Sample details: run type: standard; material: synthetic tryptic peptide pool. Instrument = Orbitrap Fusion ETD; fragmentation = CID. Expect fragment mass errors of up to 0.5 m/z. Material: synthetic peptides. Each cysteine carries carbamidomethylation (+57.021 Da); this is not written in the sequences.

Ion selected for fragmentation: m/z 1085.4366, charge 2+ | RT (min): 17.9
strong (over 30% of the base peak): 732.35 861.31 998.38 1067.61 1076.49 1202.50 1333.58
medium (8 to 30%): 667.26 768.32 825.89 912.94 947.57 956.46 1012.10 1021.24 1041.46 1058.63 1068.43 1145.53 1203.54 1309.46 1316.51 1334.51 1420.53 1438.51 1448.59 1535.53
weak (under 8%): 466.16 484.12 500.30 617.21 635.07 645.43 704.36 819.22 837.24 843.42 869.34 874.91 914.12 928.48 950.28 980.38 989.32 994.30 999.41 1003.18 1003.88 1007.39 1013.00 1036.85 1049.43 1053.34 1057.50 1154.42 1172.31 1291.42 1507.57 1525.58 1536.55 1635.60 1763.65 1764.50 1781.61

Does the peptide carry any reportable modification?
None to report.

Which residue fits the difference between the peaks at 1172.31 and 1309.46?
Between the peaks lies a gap of 137.15, matching histidine (H), for which the residue mass is 137.06.

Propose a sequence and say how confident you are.
EESSSDSDMGFHESQQNQK
Assignment confidence: almost certain, 99%

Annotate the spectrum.
y5 at 645.43; y6 +S at 732.35; y7 +E at 861.31; y8 +H at 998.38; y9 +F at 1145.53; y10 +G at 1202.50; y11 +M at 1333.58; y11++ at 667.26; y12 +D at 1448.59; y13 +S at 1535.53; y13++ at 768.32; y14++ +D at 825.89; y15++ +S at 869.34; y16++ +S at 912.94; y17++ +S at 956.46; y18++ +E at 1021.24; b6 at 635.07; b8 +SD at 837.24; b11 +MGF at 1172.31; b12 +H at 1309.46; b13 +E at 1438.51; b14 +S at 1525.58; b16 +QQ at 1781.61; y4-NH3 at 500.30; y7-H2O at 843.42; y8-H2O at 980.38; y11-NH3 at 1316.51; y17-H2O++ at 947.57; y18-H2O++ at 1012.10; b6-H2O at 617.21; b7-H2O at 704.36; b8-H2O at 819.22; b9-H2O at 950.28; b10-H2O at 1007.39; b11-H2O at 1154.42; b12-H2O at 1291.42; b13-H2O at 1420.53; b14-H2O at 1507.57; b15-H2O at 1635.60; b16-H2O at 1763.65; precursor-H2O++ at 1076.49; y8 iso1 at 999.41; y10 iso1 at 1203.54; y11 iso1 at 1334.51; y13 iso1 at 1536.55; b16-H2O iso1 at 1764.50

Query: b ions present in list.
b6, b8, b11, b12, b13, b14 and b16.